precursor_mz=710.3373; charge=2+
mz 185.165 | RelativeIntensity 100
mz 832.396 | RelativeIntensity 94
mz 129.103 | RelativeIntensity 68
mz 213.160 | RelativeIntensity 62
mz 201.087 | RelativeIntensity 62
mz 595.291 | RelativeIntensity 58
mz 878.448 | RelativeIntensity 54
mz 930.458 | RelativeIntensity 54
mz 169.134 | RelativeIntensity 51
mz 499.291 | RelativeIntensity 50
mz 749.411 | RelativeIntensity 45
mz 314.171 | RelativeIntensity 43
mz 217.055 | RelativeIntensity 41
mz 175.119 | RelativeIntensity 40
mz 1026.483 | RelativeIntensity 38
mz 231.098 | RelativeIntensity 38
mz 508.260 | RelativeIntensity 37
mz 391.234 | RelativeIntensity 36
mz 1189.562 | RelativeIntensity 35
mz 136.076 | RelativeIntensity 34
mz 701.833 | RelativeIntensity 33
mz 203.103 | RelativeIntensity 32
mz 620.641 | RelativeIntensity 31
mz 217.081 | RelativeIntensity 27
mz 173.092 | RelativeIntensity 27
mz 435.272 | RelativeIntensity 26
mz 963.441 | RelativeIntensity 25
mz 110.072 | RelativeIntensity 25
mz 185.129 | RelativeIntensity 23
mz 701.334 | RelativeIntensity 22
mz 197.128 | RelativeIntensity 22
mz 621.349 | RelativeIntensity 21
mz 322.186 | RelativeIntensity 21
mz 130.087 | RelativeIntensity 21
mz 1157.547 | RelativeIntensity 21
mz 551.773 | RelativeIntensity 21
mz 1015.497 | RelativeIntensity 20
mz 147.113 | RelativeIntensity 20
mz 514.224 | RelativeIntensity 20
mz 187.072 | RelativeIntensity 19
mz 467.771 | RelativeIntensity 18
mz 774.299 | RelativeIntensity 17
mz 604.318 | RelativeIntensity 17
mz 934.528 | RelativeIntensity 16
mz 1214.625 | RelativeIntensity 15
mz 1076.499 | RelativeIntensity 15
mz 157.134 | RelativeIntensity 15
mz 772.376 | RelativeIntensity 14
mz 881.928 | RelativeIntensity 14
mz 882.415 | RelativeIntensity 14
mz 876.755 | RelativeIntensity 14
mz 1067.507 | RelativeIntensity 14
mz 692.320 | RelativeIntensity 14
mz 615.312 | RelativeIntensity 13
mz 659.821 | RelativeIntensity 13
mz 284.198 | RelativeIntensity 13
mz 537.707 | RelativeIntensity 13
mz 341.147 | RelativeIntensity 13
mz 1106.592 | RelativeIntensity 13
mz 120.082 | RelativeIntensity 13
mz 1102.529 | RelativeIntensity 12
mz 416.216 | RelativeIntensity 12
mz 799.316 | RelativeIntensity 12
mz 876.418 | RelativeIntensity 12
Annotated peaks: 175.119 y1, 322.186 y2, 435.272 y3, 621.349 y4, 749.411 y5, 878.448 y6, 1015.497 y7, 508.260 y7^2, 1102.529 y8, 551.773 y8^2, 1189.562 y9, 595.291 y9^2, 659.821 y10^2, 231.098 b2, 799.316 b7, 604.318 y4-17, 203.103 a2, 701.334 prec-18^2, 701.833 prec-17^2, 110.072 imm. H, 120.082 imm. F
Peptide call: TESSHEQWLFR
ID confidence: confident, 99%
Mods: none
Elemental formula: C63H90N18O20
Theoretical neutral mass: 1418.6579 Da
Precursor error: +1.5 ppm
Backbone bonds with an ion: 10 of 10
Protein: Filamin A-interacting protein 1-like (Filip1l, Q6P6L0)
Residues: 691-701

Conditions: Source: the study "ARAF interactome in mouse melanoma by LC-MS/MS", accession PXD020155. Organism: Mus musculus. The sample: strain: NRAS-mutated mouse melanoma cells; material: cultured melanoma cells; medium: HAM F-12 with 10% fetal bovine serum; extract: anti-ARAF immunoprecipitation, on-bead tryptic digest. Peptides were produced with trypsin as the protease. How were the spectra acquired? On Q Exactive HF-X, using HCD.